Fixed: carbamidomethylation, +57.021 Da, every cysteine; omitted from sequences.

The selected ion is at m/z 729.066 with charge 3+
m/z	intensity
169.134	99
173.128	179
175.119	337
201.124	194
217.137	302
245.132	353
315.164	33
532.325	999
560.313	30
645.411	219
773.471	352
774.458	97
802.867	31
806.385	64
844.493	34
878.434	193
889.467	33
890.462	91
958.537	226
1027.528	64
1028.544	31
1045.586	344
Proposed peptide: LMLAGQDLGQISNAQIPFLR (strong, 90%)
PTMs: none
Backbone bonds with an ion: 9 of 19
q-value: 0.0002
Protein: Cell division ATP-binding protein FtsE (ftsE, Q88CS0)
Residues: 61-80
Measured neutral mass: 2184.176 Da
Peaks accounted for: 173.128 [internal IS-CO], 175.119 [y1], 201.124 [internal IS], 217.137 [a2], 245.132 [b2], 315.164 [internal ISN], 532.325 [y4], 645.411 [y5], 773.471 [y6], 844.493 [y7], 958.537 [y8], 1027.528 [b10], 1028.544 [y9-NH3], 1045.586 [y9]

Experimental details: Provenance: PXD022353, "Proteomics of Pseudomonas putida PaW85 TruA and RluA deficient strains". The sample comes from Pseudomonas putida KT2440. The sample: strain: PaW85 (KT2440 isogenic); material: whole cells; genotype: truA deletion; medium: M9 glucose + casamino acids; time: mid-log phase. Enzyme: trypsin. Instrument for these spectra: LTQ Orbitrap XL.